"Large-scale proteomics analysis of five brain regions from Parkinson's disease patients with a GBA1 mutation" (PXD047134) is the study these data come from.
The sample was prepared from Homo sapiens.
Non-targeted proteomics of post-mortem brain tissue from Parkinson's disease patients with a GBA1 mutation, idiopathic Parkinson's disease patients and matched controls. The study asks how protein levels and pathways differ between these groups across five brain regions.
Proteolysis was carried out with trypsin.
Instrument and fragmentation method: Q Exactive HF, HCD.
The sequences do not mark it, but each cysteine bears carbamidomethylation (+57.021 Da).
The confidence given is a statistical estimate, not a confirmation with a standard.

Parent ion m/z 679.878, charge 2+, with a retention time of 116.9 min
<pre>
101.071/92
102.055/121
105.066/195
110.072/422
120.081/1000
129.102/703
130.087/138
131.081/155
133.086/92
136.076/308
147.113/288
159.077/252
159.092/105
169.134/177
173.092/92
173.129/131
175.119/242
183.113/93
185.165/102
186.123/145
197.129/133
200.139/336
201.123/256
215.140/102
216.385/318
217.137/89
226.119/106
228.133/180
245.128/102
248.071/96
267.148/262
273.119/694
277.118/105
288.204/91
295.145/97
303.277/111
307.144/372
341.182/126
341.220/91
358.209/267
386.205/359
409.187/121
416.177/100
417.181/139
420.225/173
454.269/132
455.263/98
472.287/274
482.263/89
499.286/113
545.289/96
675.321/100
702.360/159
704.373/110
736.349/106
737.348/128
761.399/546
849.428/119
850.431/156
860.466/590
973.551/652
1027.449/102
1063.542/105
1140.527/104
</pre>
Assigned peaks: 147.113 [y1]; 307.144 [y2]; 420.225 [y3]; 704.373 [y6]; 761.399 [y7]; 860.466 [y8]; 973.551 [y9]; 159.077 [b2]; 273.119 [b3]; 386.205 [b4]; 499.286 [b5]; 129.102 [y1-H2O]; 130.087 [y1-NH3]; 482.263 [b5-NH3]; 131.081 [a2]; 358.209 [a4]; 341.220 [internal NIL]
Sequence: SANILVGNGLICK (high)
Molecular formula: C58H103N17O18S; Explained intensity: 42%; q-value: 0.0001